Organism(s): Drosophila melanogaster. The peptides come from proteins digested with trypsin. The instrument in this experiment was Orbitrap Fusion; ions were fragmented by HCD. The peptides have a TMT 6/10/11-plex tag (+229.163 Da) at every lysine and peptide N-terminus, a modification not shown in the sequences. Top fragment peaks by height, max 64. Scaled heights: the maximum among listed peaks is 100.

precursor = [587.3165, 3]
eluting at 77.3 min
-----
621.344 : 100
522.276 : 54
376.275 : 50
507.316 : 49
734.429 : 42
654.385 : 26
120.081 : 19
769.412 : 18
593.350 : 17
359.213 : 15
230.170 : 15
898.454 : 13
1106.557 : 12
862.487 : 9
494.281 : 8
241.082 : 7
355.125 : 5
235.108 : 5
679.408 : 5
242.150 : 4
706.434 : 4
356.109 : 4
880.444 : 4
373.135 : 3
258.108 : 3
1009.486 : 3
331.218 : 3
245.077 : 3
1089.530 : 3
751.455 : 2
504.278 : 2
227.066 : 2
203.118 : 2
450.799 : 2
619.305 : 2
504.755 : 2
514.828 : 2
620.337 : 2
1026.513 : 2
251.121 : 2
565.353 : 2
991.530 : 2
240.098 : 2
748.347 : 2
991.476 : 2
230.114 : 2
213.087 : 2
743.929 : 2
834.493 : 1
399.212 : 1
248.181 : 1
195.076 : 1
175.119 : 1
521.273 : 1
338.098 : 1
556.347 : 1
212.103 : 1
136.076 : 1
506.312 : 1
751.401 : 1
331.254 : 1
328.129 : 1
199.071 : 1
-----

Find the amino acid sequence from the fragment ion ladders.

Precursor m/z = 587.3165, charge = 3+, neutral mass = 1758.928 Da.

y ladder as read from the C-terminus, with water plus a proton (19.018) as the base:
y1 376.275: +357.257 = K(+229.16)
y2 507.316: +131.041 = M
y3 654.385: +147.069 = F
y4 769.412: +115.027 = D
y5 898.454: +129.042 = E
y6 1026.513: +128.059 = Q
Last y ion to MH+: 733.42 = a gap of unknown composition

Start at 1.007 (a proton) and follow the b series from the N-terminus:
b1 359.213: +358.206 = E with the terminal +229.16
b2 522.276: +163.063 = Y
b3 621.344: +99.068 = V
b4 734.429: +113.085 = L/I
b5 862.487: +128.058 = Q
b6 991.530: +129.043 = E
b7 1106.557: +115.027 = D
How far from the last b ion to MH+ minus water? 635.37 = a gap of unknown composition

Assigned peptide EYVIQEDFMK, theoretical mass 1758.927 Da. Telling L from I takes more than these masses.

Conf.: 99%
Assigned peaks:
  120.081 immonium F
  136.076 immonium Y
  227.066 internal-ED-H2O
  230.114 internal-QE-CO
  230.170 whole tag
  240.098 internal-QE-H2O
  242.150 internal-IQ
  245.077 internal-ED
  258.108 internal-QE
  331.218 a(1)
  355.125 internal-QED-H2O
  359.213 b(1)
  373.135 internal-QED
  376.275 y(1)
  494.281 a(2)
  504.278 internal-YVIQ
  504.755 y(6)-H2O++
  507.316 y(2)
  522.276 b(2)
  593.350 a(3)
  621.344 b(3)
  654.385 y(3)
  706.434 a(4)
  734.429 b(4)
  751.401 y(4)-H2O
  769.412 y(4)
  834.493 a(5)
  862.487 b(5)
  880.444 y(5)-H2O
  898.454 y(5)
  991.530 b(6)
  1009.486 y(6)-NH3
  1026.513 y(6)
  1089.530 b(7)-NH3
  1106.557 b(7)